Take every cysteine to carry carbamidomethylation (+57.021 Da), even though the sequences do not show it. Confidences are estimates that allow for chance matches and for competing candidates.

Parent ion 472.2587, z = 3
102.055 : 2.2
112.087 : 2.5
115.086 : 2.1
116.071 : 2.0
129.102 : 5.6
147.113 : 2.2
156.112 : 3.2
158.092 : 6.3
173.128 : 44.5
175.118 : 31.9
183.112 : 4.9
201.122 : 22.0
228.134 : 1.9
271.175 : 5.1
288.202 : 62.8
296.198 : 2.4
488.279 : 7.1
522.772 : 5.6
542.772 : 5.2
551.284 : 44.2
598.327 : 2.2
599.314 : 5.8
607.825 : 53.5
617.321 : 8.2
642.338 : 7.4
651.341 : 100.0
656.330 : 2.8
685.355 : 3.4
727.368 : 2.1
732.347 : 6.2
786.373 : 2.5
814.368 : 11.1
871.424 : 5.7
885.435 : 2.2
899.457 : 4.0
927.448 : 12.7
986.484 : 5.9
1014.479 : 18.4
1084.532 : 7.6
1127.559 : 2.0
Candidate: ISLGGVRDEAEIR, probability 0.99
Modified residues: none; Chemical formula: C59H103N19O21; Precursor mass error: -2.3 ppm; From protein: Lon protease (lon, A0A0K2GGH6); Protein positions: 392-404
Annotation: imm(E) = 102.055 | imm(R-NH3) = 112.087 | y1-NH3 = 158.092 | a2 = 173.128 | y1 = 175.118 | b2-H2O = 183.112 | b2 = 201.122 | int(LGG) = 228.134 | y2-NH3 = 271.175 | y2 = 288.202 | b3-H2O = 296.198 | y4 = 488.279 | y9^2+ = 522.772 | y10-NH3^2+ = 542.772 | y10^2+ = 551.284 | y5-H2O = 599.314 | y11^2+ = 607.825 | y5 = 617.321 | y12-H2O^2+ = 642.338 | y12^2+ = 651.341 | y6 = 732.347 | y7-NH3 = 871.424 | y10-NH3 = 1084.532 | b11 = 1127.559

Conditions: In terms of species, the sample is from Nitrospira moscoviensis. Sample details: run type: fraction series; strain: M-1; genome: NZ_CP011801.1; material: cells; medium: NOB mineral salts medium with nitrite; setting: membrane bioreactor, steady state; extract: soluble protein fraction, high pH reversed-phase fractionated; fraction: high pH fraction 3. Protein cleavage by trypsin. Note that the instrument was Q Exactive.